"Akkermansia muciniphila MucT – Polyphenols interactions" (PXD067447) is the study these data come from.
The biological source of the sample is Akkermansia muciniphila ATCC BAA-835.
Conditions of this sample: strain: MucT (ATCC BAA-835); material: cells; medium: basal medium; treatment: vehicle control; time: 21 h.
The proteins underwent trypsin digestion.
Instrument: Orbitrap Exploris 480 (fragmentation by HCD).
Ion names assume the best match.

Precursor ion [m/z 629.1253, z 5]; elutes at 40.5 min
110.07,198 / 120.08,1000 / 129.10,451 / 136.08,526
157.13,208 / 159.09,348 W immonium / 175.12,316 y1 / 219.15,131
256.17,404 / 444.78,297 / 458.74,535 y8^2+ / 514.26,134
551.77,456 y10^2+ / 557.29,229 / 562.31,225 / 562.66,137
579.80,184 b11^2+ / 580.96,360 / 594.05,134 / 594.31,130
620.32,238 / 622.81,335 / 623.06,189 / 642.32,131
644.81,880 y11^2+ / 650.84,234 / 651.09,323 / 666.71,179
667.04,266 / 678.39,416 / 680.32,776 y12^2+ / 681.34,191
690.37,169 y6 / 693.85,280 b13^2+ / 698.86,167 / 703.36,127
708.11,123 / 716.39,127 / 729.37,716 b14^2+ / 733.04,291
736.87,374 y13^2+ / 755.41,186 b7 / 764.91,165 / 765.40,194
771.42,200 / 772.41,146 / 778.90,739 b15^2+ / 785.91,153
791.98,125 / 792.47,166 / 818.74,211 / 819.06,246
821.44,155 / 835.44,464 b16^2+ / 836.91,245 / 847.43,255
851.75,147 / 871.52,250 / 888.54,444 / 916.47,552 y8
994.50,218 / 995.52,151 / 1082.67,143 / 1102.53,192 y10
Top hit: VARGELEKGMSPMAVLLAWGEPEQKMAGR
Posterior probability: 90%
Lower-ranked matches: none in contention
Mods: none; Chemical formula: C136H225N39O40S3; Theoretical neutral mass: 3140.5933 Da; Error: -1.0 ppm; Backbone bonds with an ion: 12 of 28; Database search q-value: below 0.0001; Source protein: Lipoprotein (Amuc_0897, B2UQJ5); Observed mass: 3140.590 Da; Stretches of unproven order: V1-E7, K8-S11, P12-M13, G20-E21, P22-E23, Q24-G28